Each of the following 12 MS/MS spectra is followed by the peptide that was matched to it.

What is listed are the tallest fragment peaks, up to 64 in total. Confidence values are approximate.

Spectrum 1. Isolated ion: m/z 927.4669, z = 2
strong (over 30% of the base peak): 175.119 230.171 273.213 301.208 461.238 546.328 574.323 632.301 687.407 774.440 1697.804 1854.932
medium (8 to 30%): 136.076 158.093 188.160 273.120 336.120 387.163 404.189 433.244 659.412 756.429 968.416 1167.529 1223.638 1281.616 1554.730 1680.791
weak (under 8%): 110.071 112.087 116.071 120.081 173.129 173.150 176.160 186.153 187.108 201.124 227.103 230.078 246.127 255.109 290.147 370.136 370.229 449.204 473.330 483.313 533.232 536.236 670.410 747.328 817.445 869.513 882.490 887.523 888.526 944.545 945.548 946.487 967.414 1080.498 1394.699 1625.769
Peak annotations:
175.12	y1 +R
290.15	y2 +D
404.19	y3 +N
533.23	y4 +E
632.30	y5 +V
747.33	y6 +D
967.41	y8 +GY
1080.50	y9 +L
1167.53	y10 +S
301.21	b1 +[TMT6plex]-A
461.24	b2 +C[Carbamidomethyl]
574.32	b3 +L
687.41	b4 +I
774.44	b5 +S
887.52	b6 +L
944.55	b7 +G
158.09	y1-NH3
273.12	y2-NH3
387.16	y3-NH3
756.43	b5-H2O
869.51	b6-H2O
273.21	a1
433.24	a2
546.33	a3
659.41	a4
173.13	IS-CO internal
201.12	IS internal
230.08	ND internal
336.12	GYD internal
449.20	LGYD internal
112.09	Imm-R-NH3
136.08	Imm-Y
230.17	tag ion
888.53	b6 isotope
945.55	b7 isotope
Sequence: [TMT6plex]-AC[Carbamidomethyl]LISLGYDVENDR [near certain, 99%]
Precursor error: +0.0 ppm
Backbone bonds with an ion: 13 of 13
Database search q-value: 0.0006
Taxon: Homo sapiens

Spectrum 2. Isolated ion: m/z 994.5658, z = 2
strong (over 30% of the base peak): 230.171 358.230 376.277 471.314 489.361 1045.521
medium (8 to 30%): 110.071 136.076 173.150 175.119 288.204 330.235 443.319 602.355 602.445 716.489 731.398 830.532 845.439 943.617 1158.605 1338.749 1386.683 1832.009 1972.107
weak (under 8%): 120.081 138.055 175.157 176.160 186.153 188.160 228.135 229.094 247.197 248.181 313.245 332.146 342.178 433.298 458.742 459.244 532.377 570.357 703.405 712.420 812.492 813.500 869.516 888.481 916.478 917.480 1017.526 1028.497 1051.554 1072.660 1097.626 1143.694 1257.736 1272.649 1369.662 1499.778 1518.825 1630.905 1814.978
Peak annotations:
376.28	y1 +K[TMT6plex]
489.36	y2 +I
602.45	y3 +I
716.49	y4 +N
830.53	y5 +N
943.62	y6 +I
1072.66	y7 +E
1143.69	y8 +A
1257.74	y9 +N
1630.91	y12 +IME
358.23	b1 +[TMT6plex]-Q
471.31	b2 +I
602.36	b3 +M
731.40	b4 +E
845.44	b5 +N
916.48	b6 +A
1045.52	b7 +E
1158.61	b8 +I
1272.65	b9 +N
1386.68	b10 +N
1499.78	b11 +I
813.50	y5-NH3
1028.50	b7-NH3
1369.66	b10-NH3
330.24	a1
443.32	a2
703.41	a4
888.48	a6
1017.53	a7
228.14	IN internal
229.09	NN internal
342.18	INN internal
230.17	tag ion
917.48	b6 isotope
Sequence: [TMT6plex]-QIMENAEINNIIK[TMT6plex] [near certain, 99%]
Precursor error: -0.4 ppm
Backbone bonds with an ion: 12 of 12
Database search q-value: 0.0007

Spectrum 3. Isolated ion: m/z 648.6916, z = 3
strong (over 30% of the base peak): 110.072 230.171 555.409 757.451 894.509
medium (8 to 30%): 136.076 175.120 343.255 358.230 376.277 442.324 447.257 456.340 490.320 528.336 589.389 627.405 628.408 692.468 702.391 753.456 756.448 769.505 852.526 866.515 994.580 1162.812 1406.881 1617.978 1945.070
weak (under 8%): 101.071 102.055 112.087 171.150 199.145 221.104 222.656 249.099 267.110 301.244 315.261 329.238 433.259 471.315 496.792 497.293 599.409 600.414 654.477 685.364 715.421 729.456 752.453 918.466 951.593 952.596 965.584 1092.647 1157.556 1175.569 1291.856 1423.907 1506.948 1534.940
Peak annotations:
175.12	y1 +R
222.66	y3++ +LR
702.39	y5 +EE
918.47	y7 +TD
1175.57	y9 +QE
343.26	b1 +[TMT6plex]-L
456.34	b2 +L
555.41	b3 +V
654.48	b4 +V
769.51	b5 +D
685.36	y5-NH3
1157.56	y9-H2O
315.26	a1
101.07	Imm-Q
102.06	Imm-E
112.09	Imm-R-NH3
230.17	tag ion
Sequence: [TMT6plex]-LLVVDQETDEELRR [very likely, 90%]
Precursor error: +0.2 ppm
Backbone bonds with an ion: 9 of 13
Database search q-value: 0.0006
Taxon: Homo sapiens

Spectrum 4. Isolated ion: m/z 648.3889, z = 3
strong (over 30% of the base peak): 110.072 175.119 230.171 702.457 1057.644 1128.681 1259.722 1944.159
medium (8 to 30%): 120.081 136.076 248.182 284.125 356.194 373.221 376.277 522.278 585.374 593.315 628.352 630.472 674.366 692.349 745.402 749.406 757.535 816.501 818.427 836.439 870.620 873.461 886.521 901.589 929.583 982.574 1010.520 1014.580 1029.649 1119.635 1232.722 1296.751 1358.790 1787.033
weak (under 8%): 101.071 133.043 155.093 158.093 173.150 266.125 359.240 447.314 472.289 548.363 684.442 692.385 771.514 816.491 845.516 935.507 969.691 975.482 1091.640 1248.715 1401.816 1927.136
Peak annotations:
175.12	y1 +R
373.22	y3 +PT
472.29	y4 +V
585.37	y5 +I
684.44	y6 +V
886.52	y8 +AM
1014.58	y9 +Q
702.46	b2 +[TMT6plex]-K[TMT6plex]D
816.50	b3 +N
929.58	b4 +I
1057.64	b5 +Q
1128.68	b6 +A
1259.72	b7 +M
1358.79	b8 +V
158.09	y1-NH3
356.19	y3-NH3
901.59	a4
1029.65	a5
101.07	Imm-Q
230.17	tag ion
Sequence: [TMT6plex]-K[TMT6plex]DNIQAMVIVPTR [near certain, 99%]
Precursor error: +0.5 ppm
Backbone bonds with an ion: 10 of 12
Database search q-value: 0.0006
Taxon: Homo sapiens

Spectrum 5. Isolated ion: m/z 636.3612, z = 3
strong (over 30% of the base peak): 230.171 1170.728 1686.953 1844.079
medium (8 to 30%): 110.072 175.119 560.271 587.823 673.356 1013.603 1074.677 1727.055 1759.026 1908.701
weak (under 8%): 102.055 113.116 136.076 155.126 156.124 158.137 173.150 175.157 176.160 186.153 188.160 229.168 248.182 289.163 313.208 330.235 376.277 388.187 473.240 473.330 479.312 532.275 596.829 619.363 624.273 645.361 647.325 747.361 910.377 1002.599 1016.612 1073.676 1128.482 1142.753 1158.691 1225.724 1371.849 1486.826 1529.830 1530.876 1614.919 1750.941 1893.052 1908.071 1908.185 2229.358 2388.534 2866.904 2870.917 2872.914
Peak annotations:
376.28	y1 +K[TMT6plex]
619.36	y3 +NE
1073.68	y5 +PK[TMT6plex]
1170.73	y6 +P
1530.88	y9 +C[Carbamidomethyl]SI
624.27	b3 +[TMT6plex]-M[Oxidation]C[Carbamidomethyl]S
473.24	b2-CH4SO
560.27	b3-CH4SO
673.36	b4-CH4SO
102.06	Imm-E
230.17	tag ion
Sequence: [TMT6plex]-M[Oxidation]C[Carbamidomethyl]SIPPK[TMT6plex]NEK[TMT6plex] [very likely, 90%]
Precursor error: -0.4 ppm
Backbone bonds with an ion: 6 of 9
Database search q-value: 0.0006
Taxon: Homo sapiens

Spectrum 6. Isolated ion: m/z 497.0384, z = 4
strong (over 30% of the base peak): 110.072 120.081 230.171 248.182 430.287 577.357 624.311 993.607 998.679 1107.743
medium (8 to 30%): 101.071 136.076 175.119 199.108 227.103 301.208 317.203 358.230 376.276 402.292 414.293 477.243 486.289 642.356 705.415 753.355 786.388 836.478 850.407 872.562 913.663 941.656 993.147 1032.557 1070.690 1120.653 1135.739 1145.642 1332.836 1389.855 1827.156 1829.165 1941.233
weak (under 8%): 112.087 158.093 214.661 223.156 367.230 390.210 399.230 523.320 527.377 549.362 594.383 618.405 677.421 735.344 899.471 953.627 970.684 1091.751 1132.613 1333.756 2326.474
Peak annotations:
175.12	y1 +R
390.21	y3 +TN
477.24	y4 +S
624.31	y5 +F
753.36	y6 +E
850.41	y7 +P
301.21	b1 +[TMT6plex]-A
414.29	b2 +L
527.38	b3 +I
941.66	b5 +GK[TMT6plex]
998.68	b6 +G
1135.74	b7 +H
158.09	y1-NH3
735.34	y6-H2O
913.66	a5
970.68	a6
1107.74	a7
110.07	Imm-H
112.09	Imm-R-NH3
120.08	Imm-F
230.17	tag ion
Sequence: [TMT6plex]-ALIGK[TMT6plex]GHPEFSTNR [near certain, 99%]
Precursor error: -0.8 ppm
Backbone bonds with an ion: 11 of 13
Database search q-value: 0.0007
Taxon: Homo sapiens

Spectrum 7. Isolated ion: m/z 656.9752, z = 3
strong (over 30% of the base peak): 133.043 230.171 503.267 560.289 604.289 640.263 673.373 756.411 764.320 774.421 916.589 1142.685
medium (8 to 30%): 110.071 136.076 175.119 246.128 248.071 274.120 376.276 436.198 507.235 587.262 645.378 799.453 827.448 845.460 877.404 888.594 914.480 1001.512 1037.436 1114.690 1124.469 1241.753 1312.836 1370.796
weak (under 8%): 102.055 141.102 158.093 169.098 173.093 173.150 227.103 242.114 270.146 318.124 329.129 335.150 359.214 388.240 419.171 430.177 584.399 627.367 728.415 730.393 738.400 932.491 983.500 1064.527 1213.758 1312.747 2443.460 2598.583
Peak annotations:
175.12	y1 +R
335.15	y2 +C[Carbamidomethyl]
436.20	y3 +T
507.24	y4 +A
604.29	y5 +P
764.32	y6 +C[Carbamidomethyl]
877.40	y7 +L
1037.44	y8 +C[Carbamidomethyl]
1124.47	y9 +S
388.24	b2 +[TMT6plex]-SA
503.27	b3 +D
560.29	b4 +G
673.37	b5 +L
774.42	b6 +T
845.46	b7 +A
932.49	b8 +S
158.09	y1-NH3
318.12	y2-NH3
419.17	y3-NH3
587.26	y5-NH3
640.26	y11-NH3++
756.41	b6-H2O
827.45	b7-H2O
914.48	b8-H2O
645.38	a5
141.10	PA-CO internal
169.10	PA internal
173.09	TA internal
246.13	C[Carbamidomethyl]L-CO internal
248.07	SC[Carbamidomethyl] internal
270.15	PAT internal
274.12	C[Carbamidomethyl]L internal
329.13	C[Carbamidomethyl]PA internal
430.18	C[Carbamidomethyl]PAT internal
133.04	Imm-C(cam)
230.17	tag ion
Sequence: [TMT6plex]-SADGLTASC[Carbamidomethyl]LC[Carbamidomethyl]PATC[Carbamidomethyl]R [near certain, 99%]
Precursor error: -1.4 ppm
Backbone bonds with an ion: 14 of 15
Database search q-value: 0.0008
Taxon: Homo sapiens

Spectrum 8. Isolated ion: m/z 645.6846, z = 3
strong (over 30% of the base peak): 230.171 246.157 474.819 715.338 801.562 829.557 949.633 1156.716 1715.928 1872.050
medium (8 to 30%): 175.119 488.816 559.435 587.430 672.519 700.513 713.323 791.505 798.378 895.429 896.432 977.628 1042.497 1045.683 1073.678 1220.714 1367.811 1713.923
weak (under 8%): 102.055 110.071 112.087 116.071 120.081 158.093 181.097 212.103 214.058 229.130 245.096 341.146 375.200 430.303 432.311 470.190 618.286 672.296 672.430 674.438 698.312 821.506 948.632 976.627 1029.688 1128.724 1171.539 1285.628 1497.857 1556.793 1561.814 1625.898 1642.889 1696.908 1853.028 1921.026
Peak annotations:
175.12	y1 +R
246.16	y2 +A
375.20	y3 +E
618.29	y5 +NE
715.34	y6 +P
587.43	b1 +[TMT6plex]-K[TMT6plex]
700.51	b2 +I
829.56	b3 +E
976.63	b4 +F
488.82	b4++
1073.68	b5 +P
1220.71	b6 +M[Oxidation]
158.09	y1-NH3
229.13	y2-NH3
698.31	y6-NH3
798.38	y7-CH4SO
895.43	y8-CH4SO
1042.50	y9-CH4SO
1171.54	y10-CH4SO
1156.72	b6-CH4SO
1367.81	b8-CH4SO
1625.90	b10-CH4SO
559.44	a1
672.52	a2
801.56	a3
948.63	a4
1045.68	a5
212.10	PN internal
245.10	PM[Oxidation] internal
341.15	PNE internal
470.19	PNEE internal
102.06	Imm-E
112.09	Imm-R-NH3
120.08	Imm-F
230.17	tag ion
Sequence: [TMT6plex]-K[TMT6plex]IEFPM[Oxidation]PNEEAR [near certain, 99%]
Precursor error: -0.9 ppm
Backbone bonds with an ion: 10 of 11
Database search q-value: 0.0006
Taxon: Homo sapiens

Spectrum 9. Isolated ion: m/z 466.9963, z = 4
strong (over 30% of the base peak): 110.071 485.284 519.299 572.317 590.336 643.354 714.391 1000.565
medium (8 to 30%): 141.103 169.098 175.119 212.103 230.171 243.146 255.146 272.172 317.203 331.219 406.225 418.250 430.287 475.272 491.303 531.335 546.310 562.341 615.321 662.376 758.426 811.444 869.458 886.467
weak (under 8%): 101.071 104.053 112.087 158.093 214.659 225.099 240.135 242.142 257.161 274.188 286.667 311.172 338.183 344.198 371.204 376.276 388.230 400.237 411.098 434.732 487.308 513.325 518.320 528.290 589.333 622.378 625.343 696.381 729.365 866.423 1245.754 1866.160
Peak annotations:
175.12	y1 +R
272.17	y2 +P
528.29	y4 +QQ
615.32	y5 +S
729.37	y6 +N
866.42	y7 +H
317.20	b1 +[TMT6plex]-S
430.29	b2 +L
531.34	b3 +T
662.38	b4 +M
886.47	b6 +HS
158.09	y1-NH3
255.15	y2-NH3
513.33	b3-H2O
434.73	b6-H2O++
338.18	HSI internal
101.07	Imm-Q
104.05	Imm-M
110.07	Imm-H
112.09	Imm-R-NH3
230.17	tag ion
Sequence: [TMT6plex]-SLTMHSIHNSQQPR [near certain, 99%]
Precursor error: -0.8 ppm
Backbone bonds with an ion: 11 of 13
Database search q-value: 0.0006
Taxon: Homo sapiens

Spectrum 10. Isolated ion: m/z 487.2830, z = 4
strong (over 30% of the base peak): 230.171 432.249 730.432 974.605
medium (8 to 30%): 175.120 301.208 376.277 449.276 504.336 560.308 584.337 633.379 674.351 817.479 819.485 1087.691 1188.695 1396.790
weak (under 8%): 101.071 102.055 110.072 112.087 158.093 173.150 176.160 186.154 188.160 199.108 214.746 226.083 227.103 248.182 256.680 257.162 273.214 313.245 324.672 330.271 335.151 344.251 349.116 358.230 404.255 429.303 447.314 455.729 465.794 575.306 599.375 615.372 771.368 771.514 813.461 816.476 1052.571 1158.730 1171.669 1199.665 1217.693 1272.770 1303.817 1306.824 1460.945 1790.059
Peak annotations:
376.28	y1 +K[TMT6plex]
504.34	y2 +Q
633.38	y3 +E
730.43	y4 +P
1087.69	y5 +K[TMT6plex]
1158.73	y6 +A
1272.77	y7 +N
301.21	b1 +[TMT6plex]-A
432.25	b2 +M
560.31	b3 +Q
674.35	b4 +N
615.37	y3-H2O
771.37	b5-NH3
1199.67	b7-NH3
273.21	a1
404.26	a2
101.07	Imm-Q
102.06	Imm-E
230.17	tag ion
Sequence: [TMT6plex]-AMQNNAK[TMT6plex]PEQK[TMT6plex] [near certain, 99%]
Precursor error: +0.3 ppm
Backbone bonds with an ion: 10 of 10
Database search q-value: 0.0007
Taxon: Homo sapiens

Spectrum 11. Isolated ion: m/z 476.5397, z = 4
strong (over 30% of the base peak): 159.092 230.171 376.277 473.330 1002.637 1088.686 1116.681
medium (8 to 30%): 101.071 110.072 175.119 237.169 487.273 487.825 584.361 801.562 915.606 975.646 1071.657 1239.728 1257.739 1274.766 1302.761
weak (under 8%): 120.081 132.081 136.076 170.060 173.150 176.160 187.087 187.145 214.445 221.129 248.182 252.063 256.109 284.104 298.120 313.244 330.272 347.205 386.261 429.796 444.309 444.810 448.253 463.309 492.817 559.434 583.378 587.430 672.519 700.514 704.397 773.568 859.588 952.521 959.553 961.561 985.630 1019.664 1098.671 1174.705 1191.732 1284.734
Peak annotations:
376.28	y1 +K[TMT6plex]
473.33	y2 +P
237.17	y2++
587.43	b1 +[TMT6plex]-K[TMT6plex]
700.51	b2 +L
801.56	b3 +T
429.80	b4++ +G
915.61	b5 +G
1002.64	b6 +S
1116.68	b7 +N
1302.76	b8 +W
583.38	y3-H2O
584.36	y3-NH3
492.82	b6-H2O++
1098.67	b7-H2O
559.43	a1
672.52	a2
773.57	a3
1088.69	a7
1274.77	a8
101.07	Imm-Q
159.09	Imm-W
230.17	tag ion
Sequence: [TMT6plex]-K[TMT6plex]LTGGSNWQPK[TMT6plex] [near certain, 99%]
Precursor error: +0.1 ppm
Backbone bonds with an ion: 10 of 10
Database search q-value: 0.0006
Taxon: Homo sapiens

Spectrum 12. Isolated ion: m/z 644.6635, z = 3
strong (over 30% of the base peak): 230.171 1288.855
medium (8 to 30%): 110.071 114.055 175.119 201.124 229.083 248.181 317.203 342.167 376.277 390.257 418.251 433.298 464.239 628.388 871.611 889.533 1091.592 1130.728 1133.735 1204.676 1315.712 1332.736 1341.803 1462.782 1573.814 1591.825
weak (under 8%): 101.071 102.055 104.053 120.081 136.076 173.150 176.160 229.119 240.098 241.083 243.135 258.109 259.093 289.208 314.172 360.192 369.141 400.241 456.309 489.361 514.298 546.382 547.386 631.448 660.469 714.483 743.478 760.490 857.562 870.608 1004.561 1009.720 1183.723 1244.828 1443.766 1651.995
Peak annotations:
175.12	y1 +R
631.45	y3 +K[TMT6plex]V
760.49	y4 +E
889.53	y5 +E
1004.56	y6 +D
1091.59	y7 +S
1204.68	y8 +L
1332.74	y9 +Q
114.06	b1 +[Acetyl]-A
229.08	b2 +D
342.17	b3 +L
1315.71	y9-NH3
1443.77	y10-H2O
314.17	a3
101.07	Imm-Q
102.06	Imm-E
230.17	tag ion
Sequence: [Acetyl]-ADLEEQLSDEEK[TMT6plex]VR [near certain, 99%]
Precursor error: +0.0 ppm
Backbone bonds with an ion: 11 of 13
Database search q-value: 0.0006
Taxon: Homo sapiens

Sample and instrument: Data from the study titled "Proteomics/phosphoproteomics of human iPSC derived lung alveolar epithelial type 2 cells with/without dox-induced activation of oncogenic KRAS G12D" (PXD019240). The sample was taken from Homo sapiens. Cleaved with trypsin. Note that the instrument was Q Exactive HF-X. Multiply charged fragments may be listed at their singly charged m/z, since the data were charge-deconvoluted.